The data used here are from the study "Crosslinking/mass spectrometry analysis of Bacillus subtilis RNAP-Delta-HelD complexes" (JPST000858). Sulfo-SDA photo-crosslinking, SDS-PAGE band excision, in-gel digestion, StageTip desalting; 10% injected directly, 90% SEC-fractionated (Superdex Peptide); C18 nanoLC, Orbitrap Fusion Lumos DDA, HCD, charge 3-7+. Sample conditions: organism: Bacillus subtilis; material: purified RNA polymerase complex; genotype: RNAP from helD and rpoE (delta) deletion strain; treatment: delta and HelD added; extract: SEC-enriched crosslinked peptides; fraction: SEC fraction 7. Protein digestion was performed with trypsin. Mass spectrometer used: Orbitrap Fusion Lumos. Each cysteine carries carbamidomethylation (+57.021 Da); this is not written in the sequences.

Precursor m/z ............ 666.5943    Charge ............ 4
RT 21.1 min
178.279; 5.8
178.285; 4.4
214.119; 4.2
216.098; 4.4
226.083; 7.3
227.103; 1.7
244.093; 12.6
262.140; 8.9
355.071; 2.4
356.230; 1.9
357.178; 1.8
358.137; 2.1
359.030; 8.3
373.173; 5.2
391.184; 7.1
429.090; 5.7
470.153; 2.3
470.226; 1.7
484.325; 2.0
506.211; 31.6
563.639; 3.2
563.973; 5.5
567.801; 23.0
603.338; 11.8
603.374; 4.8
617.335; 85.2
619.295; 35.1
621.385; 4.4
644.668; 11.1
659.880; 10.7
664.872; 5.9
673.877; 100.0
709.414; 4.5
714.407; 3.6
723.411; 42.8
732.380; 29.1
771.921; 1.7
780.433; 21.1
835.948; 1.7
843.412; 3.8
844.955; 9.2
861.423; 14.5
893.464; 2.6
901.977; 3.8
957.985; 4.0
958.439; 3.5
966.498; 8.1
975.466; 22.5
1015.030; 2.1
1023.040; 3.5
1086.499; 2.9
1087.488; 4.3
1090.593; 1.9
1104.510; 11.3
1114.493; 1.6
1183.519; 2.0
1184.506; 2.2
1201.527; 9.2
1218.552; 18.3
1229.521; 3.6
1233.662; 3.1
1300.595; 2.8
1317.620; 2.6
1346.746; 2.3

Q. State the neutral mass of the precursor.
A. Evaluating 4 × (m/z − 1.00728) gives 2662.348 Da.

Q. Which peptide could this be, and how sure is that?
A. KQVKHPETGEVLVNENELIDEDK (very high)

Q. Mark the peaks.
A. internal-VN (214.12) | internal-NE-CO (216.10) | internal-NE-H2O (226.08) | internal-PE (227.10) | internal-NE (244.09) | y2 (262.14) | b3 (356.23) | internal-NEL (357.18) | internal-NEN (358.14) | y3-H2O (373.17) | y3 (391.18) | b4 (484.33) | y4 (506.21) | b15+++ (563.64) | b15+++ M+1 (563.97) | b10++ (567.80) | b5-H2O (603.37) | b11++ (617.34) | y5 (619.30) | b5 (621.39) | b17+++ (644.67) | b12-H2O++ (664.87) | b12++ (673.88) | b13-H2O++ (714.41) | b13++ (723.41) | y6 (732.38) | b14-NH3++ (771.92) | b14++ (780.43) | b15-H2O++ (835.95) | y7-H2O (843.41) | b15++ (844.96) | y7 (861.42) | b16-NH3++ (893.46) | b16++ (901.98) | b17-NH3++ (957.99) | y8-NH3 (958.44) | b17++ (966.50) | y8 (975.47) | b18++ (1023.04) | y9-H2O (1086.50) | y9-NH3 (1087.49) | y9 (1104.51) | y10-NH3 (1201.53) | y10 (1218.55) | b11 (1233.66) | y11-NH3 (1300.60) | y11 (1317.62) | b12 (1346.75)

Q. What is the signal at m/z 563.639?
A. At m/z 563.639: b15+++, corresponding to the first 15 residues (KQVKHPETGEVLVNE), charge 3+.

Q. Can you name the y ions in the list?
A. y2, y3, y4, y5, y6, y7, y8, y9, y10 and y11.